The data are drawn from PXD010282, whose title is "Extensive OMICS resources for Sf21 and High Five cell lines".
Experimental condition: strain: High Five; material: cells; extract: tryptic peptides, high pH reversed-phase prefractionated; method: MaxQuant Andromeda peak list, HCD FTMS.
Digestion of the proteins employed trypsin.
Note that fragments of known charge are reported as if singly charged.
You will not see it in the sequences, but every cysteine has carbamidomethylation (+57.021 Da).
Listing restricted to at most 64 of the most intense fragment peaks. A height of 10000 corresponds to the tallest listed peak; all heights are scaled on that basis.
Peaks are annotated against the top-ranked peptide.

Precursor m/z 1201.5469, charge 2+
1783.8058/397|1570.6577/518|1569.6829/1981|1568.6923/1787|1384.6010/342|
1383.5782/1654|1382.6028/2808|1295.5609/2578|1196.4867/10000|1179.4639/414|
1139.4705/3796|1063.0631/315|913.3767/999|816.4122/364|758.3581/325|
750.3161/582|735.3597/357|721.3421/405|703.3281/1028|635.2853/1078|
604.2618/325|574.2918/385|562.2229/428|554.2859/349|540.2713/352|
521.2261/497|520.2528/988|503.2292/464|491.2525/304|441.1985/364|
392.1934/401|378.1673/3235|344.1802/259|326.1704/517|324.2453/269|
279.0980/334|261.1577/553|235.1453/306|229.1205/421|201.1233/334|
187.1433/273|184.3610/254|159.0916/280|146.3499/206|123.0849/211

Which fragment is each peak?
y2 (261.1577); y3 (392.1934); y4 (520.2528); y5 (635.2853); y6 (750.3161); y7 (913.3767); y9 (1139.4705); y10 (1196.4867); y11 (1295.5609); y12 (1382.6028); y13 (1568.6923); b3 (378.1673); b4 (491.2525); b6 (721.3421); y4-NH3 (503.2292); y10-NH3 (1179.4639); b6-H2O (703.3281); b7-H2O (816.4122); a2 (235.1453); internal DL-CO (201.1233); internal DL (229.1205); internal YD (279.0980); internal LET-H2O (326.1704); internal LET (344.1802); internal YDLE (521.2261); immonium W (159.0916); y13 isotope (1569.6829)

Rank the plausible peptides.
VYDLETLWSVGPEYDDQMNK, probability 99%

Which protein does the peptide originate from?
Mitochondrial assembly of ribosomal large subunit protein 1 (LOC113501098, A0A7E5WB71, Trichoplusia ni), residues 195 to 214.

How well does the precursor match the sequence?
Error +0.4 ppm vs. calculated m/z 1201.5465.

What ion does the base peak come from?
Ion y10 is the peak at m/z 1196.4867: the last 10 residues (GPEYDDQMNK), charge 1+.

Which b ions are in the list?
b3, b4 and b6.